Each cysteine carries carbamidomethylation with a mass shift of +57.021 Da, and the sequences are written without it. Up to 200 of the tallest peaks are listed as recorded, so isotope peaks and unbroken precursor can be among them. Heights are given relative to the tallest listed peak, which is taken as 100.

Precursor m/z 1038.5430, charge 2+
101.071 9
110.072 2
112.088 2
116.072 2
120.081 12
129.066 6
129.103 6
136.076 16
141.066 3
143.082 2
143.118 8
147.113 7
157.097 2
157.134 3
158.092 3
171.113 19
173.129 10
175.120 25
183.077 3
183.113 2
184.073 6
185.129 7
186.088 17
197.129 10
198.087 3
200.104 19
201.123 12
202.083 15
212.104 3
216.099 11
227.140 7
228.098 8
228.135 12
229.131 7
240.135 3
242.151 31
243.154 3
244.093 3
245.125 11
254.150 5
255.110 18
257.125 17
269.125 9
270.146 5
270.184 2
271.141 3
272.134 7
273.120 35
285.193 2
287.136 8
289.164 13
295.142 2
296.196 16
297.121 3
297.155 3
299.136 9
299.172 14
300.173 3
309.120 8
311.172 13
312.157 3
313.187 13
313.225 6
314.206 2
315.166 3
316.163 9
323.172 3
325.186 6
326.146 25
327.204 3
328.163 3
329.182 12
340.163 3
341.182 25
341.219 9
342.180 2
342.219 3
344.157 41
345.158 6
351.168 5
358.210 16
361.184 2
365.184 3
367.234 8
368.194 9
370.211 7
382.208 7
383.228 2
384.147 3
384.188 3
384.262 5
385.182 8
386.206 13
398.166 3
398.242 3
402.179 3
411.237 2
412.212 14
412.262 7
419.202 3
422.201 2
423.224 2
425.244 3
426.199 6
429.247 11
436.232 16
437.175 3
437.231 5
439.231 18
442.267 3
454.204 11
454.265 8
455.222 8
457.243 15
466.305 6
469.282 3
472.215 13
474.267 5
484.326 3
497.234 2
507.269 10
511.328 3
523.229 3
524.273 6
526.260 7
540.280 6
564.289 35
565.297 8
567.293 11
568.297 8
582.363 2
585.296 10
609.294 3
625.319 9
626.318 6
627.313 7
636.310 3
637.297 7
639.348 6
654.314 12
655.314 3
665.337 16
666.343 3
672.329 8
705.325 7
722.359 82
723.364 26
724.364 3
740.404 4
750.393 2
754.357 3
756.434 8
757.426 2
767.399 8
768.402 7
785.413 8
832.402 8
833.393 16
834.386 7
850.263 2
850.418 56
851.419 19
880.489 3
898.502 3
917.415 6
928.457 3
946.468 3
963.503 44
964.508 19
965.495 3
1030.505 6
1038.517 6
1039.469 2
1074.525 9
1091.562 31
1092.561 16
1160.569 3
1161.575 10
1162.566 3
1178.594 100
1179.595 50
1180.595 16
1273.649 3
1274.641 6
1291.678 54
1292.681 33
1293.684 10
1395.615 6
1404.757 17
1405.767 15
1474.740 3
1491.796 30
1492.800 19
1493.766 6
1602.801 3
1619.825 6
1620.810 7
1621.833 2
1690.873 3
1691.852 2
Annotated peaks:
ion	m/z
imm Q	101.071
imm R-NH3	112.088
imm F	120.081
internal GA	129.066
internal AA	143.082
y1-NH3	158.092
a2	173.129
y1	175.120
b2-H2O	183.113
internal SGG-H2O	184.073
internal QG	186.088
internal QS-H2O	198.087
internal AQ	200.104
b2	201.123
internal SGG	202.083
internal QS	216.099
b3-H2O	240.135
internal QL	242.151
internal QL isotope	243.154
internal GGAA	257.125
internal AQS-H2O	269.125
internal AAQ	271.141
y2-NH3	272.134
internal SGGA	273.120
internal AQS	287.136
y2	289.164
internal SLL-H2O	296.196
b4-H2O	297.155
internal LQG	299.172
internal LQG isotope	300.173
internal QSL-H2O	311.172
internal SLL	314.206
b4	315.166
internal GAAQ	328.163
internal QSL	329.182
internal QGTG	344.157
internal QGTG isotope	345.158
a5	358.210
b5-H2O	368.194
internal QLQ	370.211
b5	386.206
y3-NH3	419.202
a6	429.247
y3	436.232
y3 isotope	437.231
b6-H2O	439.231
internal QSLL	442.267
b6	457.243
y4	507.269
y5	564.289
y5 isotope	565.297
b7-H2O	567.293
b7-H2O isotope	568.297
b7	585.296
b8-H2O	654.314
b8-H2O isotope	655.314
y6	665.337
y6 isotope	666.343
b8	672.329
y7-NH3	705.325
y7	722.359
y7 isotope	723.364
y7 2nd isotope	724.364
a9	757.426
b9-H2O	767.399
b9-H2O isotope	768.402
b9	785.413
y8-H2O	832.402
y8-NH3	833.393
y8	850.418
y8 isotope	851.419
b10-H2O	880.489
b10	898.502
y9-NH3	946.468
y9	963.503
y9 isotope	964.508
y10-NH3	1074.525
y10	1091.562
y10 isotope	1092.561
y11-H2O	1160.569
y11-NH3	1161.575
y11	1178.594
y11 isotope	1179.595
y11 2nd isotope	1180.595
y12-NH3	1274.641
y12	1291.678
y12 isotope	1292.681
y12 2nd isotope	1293.684
y13	1404.757
y13 isotope	1405.767
y14	1491.796
y14 isotope	1492.800
y16	1690.873
Suggested sequence: LSGGAAQSLLSQLQGTGAFNR
Conf.: 0.98
Molecular formula: C88H146N28O30; Precursor error: -2.2 ppm; Explained intensity: 69%; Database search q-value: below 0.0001; Protein match: 26S proteasome regulatory subunit RPN2 (rpn-2, Q7S0G3); Taxon: Neurospora crassa; Stretches of unproven order: L1-S2

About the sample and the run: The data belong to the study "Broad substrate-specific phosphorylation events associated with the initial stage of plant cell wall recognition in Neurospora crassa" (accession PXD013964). The origin of the sample is Neurospora crassa. The proteins had been digested by trypsin. Measured on Q Exactive.